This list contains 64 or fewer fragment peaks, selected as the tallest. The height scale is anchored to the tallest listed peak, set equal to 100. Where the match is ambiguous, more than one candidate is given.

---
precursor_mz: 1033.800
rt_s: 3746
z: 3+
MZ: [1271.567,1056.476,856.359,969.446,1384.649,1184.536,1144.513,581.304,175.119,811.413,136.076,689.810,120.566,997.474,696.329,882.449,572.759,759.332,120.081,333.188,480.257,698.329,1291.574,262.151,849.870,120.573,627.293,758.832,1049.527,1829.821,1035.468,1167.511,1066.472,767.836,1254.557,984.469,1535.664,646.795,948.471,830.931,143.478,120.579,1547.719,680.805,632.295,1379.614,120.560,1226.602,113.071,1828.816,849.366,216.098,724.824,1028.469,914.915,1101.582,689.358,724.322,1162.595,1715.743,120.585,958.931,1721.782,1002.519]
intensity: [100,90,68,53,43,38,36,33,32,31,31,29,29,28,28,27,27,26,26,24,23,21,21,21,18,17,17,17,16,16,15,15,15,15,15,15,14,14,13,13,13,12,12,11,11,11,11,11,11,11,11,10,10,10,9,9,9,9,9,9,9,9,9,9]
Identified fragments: 175.119 y1 +R, 262.151 y2 +S, 333.188 y3 +A, 480.257 y4 +F, 581.304 y5 +T, 696.329 y6 +D, 856.359 y7 +C[Carbamidomethyl], 969.446 y8 +L, 1056.476 y9 +S, 1184.536 y10 +Q, 1271.567 y11 +S, 1384.649 y12 +L, 1547.719 y13 +Y, 1721.782 y15 +SS, 627.293 b5, 698.329 b6 +A, 811.413 b7 +L, 882.449 b8 +A, 997.474 b9 +D, 1144.513 b10 +M[Oxidation], 572.759 b10++, 1291.574 b11 +F, 689.810 b12++ +S, 1715.743 b15 +SSY, 1828.816 b16 +L, 914.915 b16++, 1167.511 y10-NH3, 680.805 b12-H2O++, 724.322 b13-H2O++, 767.836 b14-H2O++, 849.366 b15-H2O++, 216.098 SQ internal, 120.081 imm. F, 136.076 imm. Y, 724.824 b13-H2O++ isotope, 849.870 b15-H2O++ isotope, 1829.821 b16 isotope
What it could be:
1. MSTLH[Carbamidomethyl]ALADM[Oxidation]FSSSYLSQSLC[Carbamidomethyl]DTFASR | low, 55%
2. [Carbamidomethyl]-MSTLHALADM[Oxidation]FSSSYLSQSLC[Carbamidomethyl]DTFASR | very low, 10%
3. none of these | very low, 35%
Same sequence; the site is what is uncertain.

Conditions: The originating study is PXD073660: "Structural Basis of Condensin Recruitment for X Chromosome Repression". Sample: Caenorhabditis elegans. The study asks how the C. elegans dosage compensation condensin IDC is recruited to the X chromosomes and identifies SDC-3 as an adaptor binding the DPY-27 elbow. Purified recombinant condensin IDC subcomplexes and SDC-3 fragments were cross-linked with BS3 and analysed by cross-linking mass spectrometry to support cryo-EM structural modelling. The sample: treatment: BS3 cross-linking; dose: 0.5 mM BS3; extract: in-gel trypsin digest of cross-linked bands. enzyme=trypsin. The mass spectrometer was Orbitrap Ascend.